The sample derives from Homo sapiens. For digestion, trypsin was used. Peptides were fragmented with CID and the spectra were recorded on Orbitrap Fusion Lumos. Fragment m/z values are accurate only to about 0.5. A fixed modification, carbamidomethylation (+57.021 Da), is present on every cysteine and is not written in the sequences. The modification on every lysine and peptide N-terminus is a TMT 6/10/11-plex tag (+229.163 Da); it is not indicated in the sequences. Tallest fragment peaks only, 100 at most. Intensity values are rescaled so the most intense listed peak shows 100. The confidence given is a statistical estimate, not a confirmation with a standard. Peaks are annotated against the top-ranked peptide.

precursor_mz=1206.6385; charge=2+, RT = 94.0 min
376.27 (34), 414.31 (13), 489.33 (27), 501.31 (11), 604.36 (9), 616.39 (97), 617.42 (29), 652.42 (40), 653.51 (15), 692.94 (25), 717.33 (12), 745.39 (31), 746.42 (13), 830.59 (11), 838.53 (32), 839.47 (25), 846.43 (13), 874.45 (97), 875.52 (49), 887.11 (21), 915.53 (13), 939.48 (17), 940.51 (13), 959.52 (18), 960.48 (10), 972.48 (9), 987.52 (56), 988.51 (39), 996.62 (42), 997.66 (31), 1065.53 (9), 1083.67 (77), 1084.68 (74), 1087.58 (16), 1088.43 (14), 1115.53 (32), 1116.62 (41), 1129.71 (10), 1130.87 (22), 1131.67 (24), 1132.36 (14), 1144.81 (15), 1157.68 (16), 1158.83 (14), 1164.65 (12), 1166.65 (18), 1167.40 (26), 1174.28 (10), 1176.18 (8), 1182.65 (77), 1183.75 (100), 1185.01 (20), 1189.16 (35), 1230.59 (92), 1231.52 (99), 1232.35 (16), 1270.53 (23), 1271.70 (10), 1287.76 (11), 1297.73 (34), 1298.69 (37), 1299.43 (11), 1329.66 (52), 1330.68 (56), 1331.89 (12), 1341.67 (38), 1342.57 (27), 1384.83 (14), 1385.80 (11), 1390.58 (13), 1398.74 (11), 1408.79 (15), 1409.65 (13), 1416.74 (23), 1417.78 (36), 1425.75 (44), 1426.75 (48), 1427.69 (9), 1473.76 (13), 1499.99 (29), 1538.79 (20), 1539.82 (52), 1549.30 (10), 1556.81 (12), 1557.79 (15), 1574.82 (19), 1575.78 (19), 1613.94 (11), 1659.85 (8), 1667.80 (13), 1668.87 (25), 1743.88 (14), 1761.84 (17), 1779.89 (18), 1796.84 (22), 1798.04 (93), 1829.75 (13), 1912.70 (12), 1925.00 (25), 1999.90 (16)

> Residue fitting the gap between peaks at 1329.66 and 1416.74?
The two peaks differ by 87.08; this matches serine (S), residue mass 87.03.

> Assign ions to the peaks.
- 376.27: y(1)
- 489.33: y(2)
- 652.42: y(3)
- 838.53: y(4)
- 939.48: y(5)
- 996.62: y(6)
- 1083.67: y(7)
- 1182.65: y(8)
- 1297.73: y(9)
- 1425.75: y(10)
- 1538.79: y(11)
- 1667.80: y(12)
- 1796.84: y(13)
- 414.31: b(2)
- 501.31: b(3)
- 616.39: b(4)
- 745.39: b(5)
- 874.45: b(6)
- 987.52: b(7)
- 1115.53: b(8)
- 1230.59: b(9)
- 1329.66: b(10)
- 1416.74: b(11)
- 1473.76: b(12)
- 1574.82: b(13)
- 1164.65: y(8)-H2O
- 1779.89: y(13)-NH3
- 1398.74: b(11)-H2O
- 1556.81: b(13)-H2O
- 1557.79: b(13)-NH3
- 1743.88: b(14)-NH3
- 717.33: a(5)
- 846.43: a(6)
- 959.52: a(7)
- 1087.58: a(8)
- 617.42: b(4) iso1
- 653.51: y(3) iso1
- 746.42: b(5) iso1
- 875.52: b(6) iso1
- 940.51: y(5) iso1
- 988.51: b(7) iso1
- 997.66: y(6) iso1
- 1426.75: y(10) iso1
- 1575.78: b(13) iso1

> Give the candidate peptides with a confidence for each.
  LASDEEIQDVSGTWYLK, probability 99%

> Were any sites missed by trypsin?
None present.

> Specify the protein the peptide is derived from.
Lipocalin-1 (LCN1, P31025), residues 22 to 38 (other genes whose proteins hold it: 1).

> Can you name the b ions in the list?
b2, b3, b4, b5, b6, b7, b8, b9, b10, b11, b12 and b13.

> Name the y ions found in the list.
y1, y2, y3, y4, y5, y6, y7, y8, y9, y10, y11, y12 and y13.